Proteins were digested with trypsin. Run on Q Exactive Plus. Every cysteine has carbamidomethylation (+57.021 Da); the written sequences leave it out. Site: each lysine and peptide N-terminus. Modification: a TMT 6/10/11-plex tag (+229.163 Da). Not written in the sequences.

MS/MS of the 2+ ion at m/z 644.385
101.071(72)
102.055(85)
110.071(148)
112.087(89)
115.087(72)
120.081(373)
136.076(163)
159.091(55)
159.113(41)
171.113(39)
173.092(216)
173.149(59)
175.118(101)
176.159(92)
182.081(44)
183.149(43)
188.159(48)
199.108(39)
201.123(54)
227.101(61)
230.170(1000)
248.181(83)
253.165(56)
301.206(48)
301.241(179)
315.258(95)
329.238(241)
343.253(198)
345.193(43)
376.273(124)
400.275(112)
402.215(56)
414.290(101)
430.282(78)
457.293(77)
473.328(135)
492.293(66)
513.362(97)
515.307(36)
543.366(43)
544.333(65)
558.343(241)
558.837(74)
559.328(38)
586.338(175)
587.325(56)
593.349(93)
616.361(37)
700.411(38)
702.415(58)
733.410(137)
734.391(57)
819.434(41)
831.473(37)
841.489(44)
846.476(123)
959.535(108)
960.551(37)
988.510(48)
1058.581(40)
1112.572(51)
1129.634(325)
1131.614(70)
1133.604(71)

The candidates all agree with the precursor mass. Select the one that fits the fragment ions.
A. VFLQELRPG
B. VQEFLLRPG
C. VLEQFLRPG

VQEFLLRPG, candidate B. Number of matched b and y ions: 5 for A, 9 for B and 5 for C.

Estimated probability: 0.98
Marked peaks:
immonium Q: 101.071
immonium E: 102.055
immonium R-17: 112.087
immonium F: 120.081
y2: 173.092
tag ion: 230.170
a1: 301.241
b1: 329.238
b2: 457.293
b7^2: 558.343
b3: 586.338
b4: 733.410
y7: 831.473
b5: 846.476
y8: 959.535